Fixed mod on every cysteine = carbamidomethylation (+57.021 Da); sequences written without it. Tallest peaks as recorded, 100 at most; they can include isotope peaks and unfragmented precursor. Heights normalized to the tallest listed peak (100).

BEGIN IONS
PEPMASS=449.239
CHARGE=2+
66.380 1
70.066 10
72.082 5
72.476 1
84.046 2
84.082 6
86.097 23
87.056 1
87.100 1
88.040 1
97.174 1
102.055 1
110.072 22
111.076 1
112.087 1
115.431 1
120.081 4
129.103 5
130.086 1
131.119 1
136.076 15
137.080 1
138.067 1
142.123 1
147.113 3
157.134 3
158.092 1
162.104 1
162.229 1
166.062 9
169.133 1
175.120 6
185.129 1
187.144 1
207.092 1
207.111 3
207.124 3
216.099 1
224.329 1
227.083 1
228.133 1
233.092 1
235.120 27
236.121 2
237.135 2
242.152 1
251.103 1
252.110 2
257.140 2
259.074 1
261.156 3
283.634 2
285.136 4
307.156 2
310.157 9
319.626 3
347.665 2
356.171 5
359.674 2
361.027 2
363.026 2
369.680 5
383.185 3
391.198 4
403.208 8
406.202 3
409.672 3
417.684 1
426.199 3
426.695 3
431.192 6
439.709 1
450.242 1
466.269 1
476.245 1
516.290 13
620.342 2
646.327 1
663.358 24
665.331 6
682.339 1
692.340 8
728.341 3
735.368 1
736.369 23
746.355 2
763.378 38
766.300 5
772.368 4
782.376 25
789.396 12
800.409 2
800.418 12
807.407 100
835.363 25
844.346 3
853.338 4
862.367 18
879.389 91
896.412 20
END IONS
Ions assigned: y1 +R = 175.12; y4 +GGN = 403.21; y5 +I = 516.29; y6 +F = 663.36; y7 +H = 800.42; b2 +PH = 235.12; y1-NH3 = 158.09; y6-NH3 = 646.33; a2 = 207.12; IGG internal = 228.13; imm P = 70.07; imm L/I = 86.10; imm N = 87.06; imm H = 110.07; imm R-NH3 = 112.09; imm F = 120.08; imm L/I 13C = 87.10; imm H 13C = 111.08; b2 13C = 236.12
Call: PHFIGGNR
Match probability: 99%
Theoretical neutral mass: 896.4617 Da; Intensity explained: 23%; Bonds covered: 5 of 7; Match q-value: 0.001; Species: Sordaria macrospora; Observed mass: 896.463 Da; Residues whose order the peaks leave open: G5-N7

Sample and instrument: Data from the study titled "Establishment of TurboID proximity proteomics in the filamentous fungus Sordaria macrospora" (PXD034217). Organism: Sordaria macrospora. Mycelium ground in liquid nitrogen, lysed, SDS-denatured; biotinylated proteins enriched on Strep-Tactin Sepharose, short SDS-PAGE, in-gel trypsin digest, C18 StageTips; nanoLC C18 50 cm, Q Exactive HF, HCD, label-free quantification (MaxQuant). The sample: material: mycelium; medium: Sordaria Westergaard's medium with 50 nM biotin and 40 mg/L arginine; time: 4 days growth; treatment: biotin boost 10 µM, 30 min; extract: biotin affinity purification (Strep-Tactin). The digesting enzyme was trypsin. The experiment used Q Exactive HF as its mass spectrometer. Peaks come from MaxQuant's processed lists, in which most multiply charged fragments are given as 1+.